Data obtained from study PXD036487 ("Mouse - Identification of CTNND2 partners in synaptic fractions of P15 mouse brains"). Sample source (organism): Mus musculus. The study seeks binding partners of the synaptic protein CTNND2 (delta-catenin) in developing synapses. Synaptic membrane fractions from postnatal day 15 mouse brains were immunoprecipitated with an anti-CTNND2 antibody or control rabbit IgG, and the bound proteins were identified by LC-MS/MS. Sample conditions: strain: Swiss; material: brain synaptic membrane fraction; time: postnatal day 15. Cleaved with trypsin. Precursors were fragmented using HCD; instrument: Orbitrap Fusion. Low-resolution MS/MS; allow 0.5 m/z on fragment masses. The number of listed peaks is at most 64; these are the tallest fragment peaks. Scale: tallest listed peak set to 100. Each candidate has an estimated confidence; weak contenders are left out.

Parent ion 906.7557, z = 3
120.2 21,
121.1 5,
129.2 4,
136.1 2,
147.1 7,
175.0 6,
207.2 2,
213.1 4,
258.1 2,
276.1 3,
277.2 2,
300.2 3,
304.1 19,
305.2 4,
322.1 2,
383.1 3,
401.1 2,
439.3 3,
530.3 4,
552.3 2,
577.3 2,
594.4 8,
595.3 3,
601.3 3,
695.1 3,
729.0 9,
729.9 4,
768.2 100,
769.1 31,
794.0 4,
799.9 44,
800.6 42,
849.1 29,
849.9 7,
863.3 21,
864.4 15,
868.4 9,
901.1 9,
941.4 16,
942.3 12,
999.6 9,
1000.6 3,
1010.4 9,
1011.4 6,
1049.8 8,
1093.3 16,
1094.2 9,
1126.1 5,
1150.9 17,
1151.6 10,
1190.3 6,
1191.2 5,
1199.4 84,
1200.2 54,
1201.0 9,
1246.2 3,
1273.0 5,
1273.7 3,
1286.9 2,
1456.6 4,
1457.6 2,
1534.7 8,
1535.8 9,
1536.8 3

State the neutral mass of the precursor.
2717.245 Da. Working: subtract the proton mass 1.00728 from the m/z, then multiply by 3.

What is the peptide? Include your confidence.
SSFPDSTEAFDPRKPDPYELYEK (very high)

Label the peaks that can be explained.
{"y2": 276.1, "y3": 439.3, "y4": 552.3, "y7": 941.4, "y12": 1534.7, "y12²⁺": 768.2, "y17²⁺": 1049.8, "y18²⁺": 1093.3, "y18³⁺": 729.0, "y19²⁺": 1150.9, "y20²⁺": 1199.4, "y20³⁺": 799.9, "y21³⁺": 849.1, "b2": 175.0, "b3": 322.1, "y1-H2O": 129.2, "y2-H2O": 258.1, "b3-H2O": 304.1, "b4-H2O": 401.1, "b18-H2O²⁺": 1010.4, "p-H2O³⁺": 901.1, "imm. F": 120.2, "imm. Y": 136.1, "y7 M+1": 942.3}

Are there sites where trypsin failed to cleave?
Missed after R13; count 1.